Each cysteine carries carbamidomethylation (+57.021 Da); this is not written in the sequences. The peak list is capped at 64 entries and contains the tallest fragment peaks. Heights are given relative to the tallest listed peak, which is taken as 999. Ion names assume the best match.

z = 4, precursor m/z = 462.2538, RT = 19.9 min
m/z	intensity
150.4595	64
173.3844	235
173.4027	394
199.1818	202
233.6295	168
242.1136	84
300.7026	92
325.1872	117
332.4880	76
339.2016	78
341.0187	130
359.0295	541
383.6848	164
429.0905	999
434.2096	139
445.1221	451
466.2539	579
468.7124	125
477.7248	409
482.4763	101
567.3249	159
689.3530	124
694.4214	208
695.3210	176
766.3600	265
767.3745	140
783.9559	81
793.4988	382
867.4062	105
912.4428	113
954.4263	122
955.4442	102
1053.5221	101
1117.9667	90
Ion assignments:
466.25	y4
233.63	y4²⁺
695.32	y6 +ND
766.36	y7 +A
383.68	y7²⁺
867.41	y8 +T
434.21	y8²⁺
954.43	y9 +S
477.72	y9²⁺
1053.52	y10 +V
689.35	y14²⁺
694.42	b7
793.50	b8 +V
468.71	y9-H2O²⁺
339.20	b7-NH3²⁺
199.18	a2
325.19	int(PAGV)
Interpretation: LLNKPAGVVSTANDPHGR
Assignment confidence: 0.90
Modifications: none
Elemental formula: C79H132N26O25
Calculated mass: 1844.9857 Da
Precursor error: +0.2 ppm
Intensity explained: 47%
Backbone bonds with an ion: 8 of 17
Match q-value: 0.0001
From protein: Pseudouridine synthase (rluB, A0A0D8FSC5)
Organism: Ferrimicrobium acidiphilum
Order not shown by the fragments: L1-K4, P5-G7, N13-D14, P15-R18

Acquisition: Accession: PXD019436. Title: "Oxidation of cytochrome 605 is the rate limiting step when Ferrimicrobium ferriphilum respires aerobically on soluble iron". The biological material was derived from Ferrimicrobium acidiphilum DSM 19497. Conditions of this sample: run type: fraction series; strain: DSM 19497; material: cells; fraction: basic reverse phase fraction 09. The peptides come from proteins digested with trypsin. How were the spectra acquired? On Orbitrap Fusion, using HCD.